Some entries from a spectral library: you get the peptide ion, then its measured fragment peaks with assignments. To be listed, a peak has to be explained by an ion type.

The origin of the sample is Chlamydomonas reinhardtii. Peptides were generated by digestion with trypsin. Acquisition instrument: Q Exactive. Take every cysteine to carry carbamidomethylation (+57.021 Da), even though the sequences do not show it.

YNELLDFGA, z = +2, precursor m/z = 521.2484
86.10	19	imm. L/I
90.06	52	y1
120.08	100	imm. F
136.08	19	imm. Y
147.08	48	y2
205.10	11	int(FG)
235.11	24	int(DF-CO)
244.09	10	int(NE)
263.11	11	int(DF)
278.11	13	b2
294.14	11	y3
357.18	10	int(NEL)
407.16	17	b3
Match confidence: almost certain, 98%